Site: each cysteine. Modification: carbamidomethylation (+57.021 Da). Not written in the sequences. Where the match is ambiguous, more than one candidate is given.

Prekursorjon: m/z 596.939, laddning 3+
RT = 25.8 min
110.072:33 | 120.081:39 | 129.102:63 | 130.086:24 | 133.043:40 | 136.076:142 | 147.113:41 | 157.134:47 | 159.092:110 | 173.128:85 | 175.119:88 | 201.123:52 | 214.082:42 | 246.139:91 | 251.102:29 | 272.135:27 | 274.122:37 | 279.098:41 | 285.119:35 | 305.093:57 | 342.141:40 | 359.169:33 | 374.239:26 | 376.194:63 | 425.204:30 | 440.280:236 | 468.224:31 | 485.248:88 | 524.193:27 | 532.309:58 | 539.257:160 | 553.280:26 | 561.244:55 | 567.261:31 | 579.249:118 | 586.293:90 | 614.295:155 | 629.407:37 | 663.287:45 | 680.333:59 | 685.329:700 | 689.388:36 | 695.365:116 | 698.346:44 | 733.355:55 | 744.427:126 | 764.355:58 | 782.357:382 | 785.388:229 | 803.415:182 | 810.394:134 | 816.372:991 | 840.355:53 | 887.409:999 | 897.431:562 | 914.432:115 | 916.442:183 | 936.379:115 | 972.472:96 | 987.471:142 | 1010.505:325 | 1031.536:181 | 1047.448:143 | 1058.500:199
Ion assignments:
m/z 175.12: y1 +R
m/z 698.35: y6
m/z 785.39: y7 +S
m/z 916.44: y8 +M
m/z 987.47: y9 +A
m/z 1058.50: y10 +A
m/z 274.12: b3 +AAM
m/z 110.07: imm H
Best hit: AAMEEAQAAMSSLHDAR
Estimated confidence: high, 90%
Mods: none
Theoretical neutral mass: 1787.7931 Da
Cleavages seen: 7 of 16
Protein: Serine/threonine-protein phosphatase (PPAR00522_LOCUS13700, A0A7S0V3D6)
Order not shown by the fragments: A1-M3, E4-Q7, S12-A16
Apparently also in the isolation window: LALSDYSALNK [z=2] - y1 147.11, y3 374.24, y5 532.31, y7 810.39, y8 897.43

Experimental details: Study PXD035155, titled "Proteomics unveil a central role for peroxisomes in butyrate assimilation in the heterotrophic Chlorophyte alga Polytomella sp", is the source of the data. The material is from Polytomella sp. SAG 198.80. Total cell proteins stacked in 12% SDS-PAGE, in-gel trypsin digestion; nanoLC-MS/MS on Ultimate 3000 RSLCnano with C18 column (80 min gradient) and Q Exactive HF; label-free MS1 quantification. Conditions of this sample: strain: SAG 198.80; material: cells; medium: HBP medium with butyrate (1 gC/L); time: exponential growth phase. Proteolytic enzyme: trypsin. Spectra were acquired on Q Exactive HF.